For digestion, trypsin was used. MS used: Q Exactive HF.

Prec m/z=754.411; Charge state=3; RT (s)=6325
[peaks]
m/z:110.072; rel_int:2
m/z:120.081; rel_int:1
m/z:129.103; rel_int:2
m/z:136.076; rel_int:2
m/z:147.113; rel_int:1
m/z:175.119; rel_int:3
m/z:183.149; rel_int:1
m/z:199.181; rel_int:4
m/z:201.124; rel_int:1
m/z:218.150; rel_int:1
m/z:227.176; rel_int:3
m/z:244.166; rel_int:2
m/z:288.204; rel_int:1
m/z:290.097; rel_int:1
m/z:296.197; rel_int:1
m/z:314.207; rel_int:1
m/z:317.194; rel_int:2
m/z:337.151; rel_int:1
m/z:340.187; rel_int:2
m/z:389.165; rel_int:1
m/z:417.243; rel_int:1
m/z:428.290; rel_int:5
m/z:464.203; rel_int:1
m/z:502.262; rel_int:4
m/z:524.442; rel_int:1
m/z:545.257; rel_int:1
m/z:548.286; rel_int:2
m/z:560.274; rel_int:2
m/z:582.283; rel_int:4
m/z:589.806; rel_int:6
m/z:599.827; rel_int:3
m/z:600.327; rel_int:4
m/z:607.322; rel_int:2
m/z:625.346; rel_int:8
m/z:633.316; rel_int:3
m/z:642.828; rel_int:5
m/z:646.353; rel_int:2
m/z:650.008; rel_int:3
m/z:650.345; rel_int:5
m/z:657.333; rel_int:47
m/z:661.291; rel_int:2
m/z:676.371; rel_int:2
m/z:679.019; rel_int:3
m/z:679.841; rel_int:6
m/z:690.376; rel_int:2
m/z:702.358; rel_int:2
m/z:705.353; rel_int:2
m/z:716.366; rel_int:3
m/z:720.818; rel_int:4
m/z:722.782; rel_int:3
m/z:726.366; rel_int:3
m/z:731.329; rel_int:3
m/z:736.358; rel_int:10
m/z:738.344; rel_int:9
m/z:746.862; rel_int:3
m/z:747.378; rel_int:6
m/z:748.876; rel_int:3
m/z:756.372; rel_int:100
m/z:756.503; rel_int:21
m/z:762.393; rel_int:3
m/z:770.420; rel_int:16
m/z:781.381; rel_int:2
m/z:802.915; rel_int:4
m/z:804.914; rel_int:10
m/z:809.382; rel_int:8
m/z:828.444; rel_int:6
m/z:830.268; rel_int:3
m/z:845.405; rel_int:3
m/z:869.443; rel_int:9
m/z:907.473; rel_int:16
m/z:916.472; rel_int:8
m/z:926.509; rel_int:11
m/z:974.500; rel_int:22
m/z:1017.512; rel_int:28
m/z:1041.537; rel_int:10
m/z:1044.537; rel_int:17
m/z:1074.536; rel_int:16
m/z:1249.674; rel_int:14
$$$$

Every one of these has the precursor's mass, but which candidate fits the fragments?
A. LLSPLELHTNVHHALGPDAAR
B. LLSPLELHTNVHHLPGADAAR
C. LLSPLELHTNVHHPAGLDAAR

Choice B, LLSPLELHTNVHHLPGADAAR.

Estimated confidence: 99%
Matched peaks:
110.07  imm(H)
175.12  y(1)
199.18  a(2)
227.18  b(2)
296.20  b(3)-H2O
314.21  b(3)
317.19  y(3)
340.19  internal-PLE
560.27  y(6)
650.01  y(18)³⁺
650.35  y(18)³⁺+i
657.33  y(7)
679.02  y(19)³⁺
679.84  y(13)²⁺
770.42  y(8)
804.91  y(15)²⁺
869.44  y(16)²⁺
907.47  y(9)
974.50  y(18)²⁺
1044.54  y(10)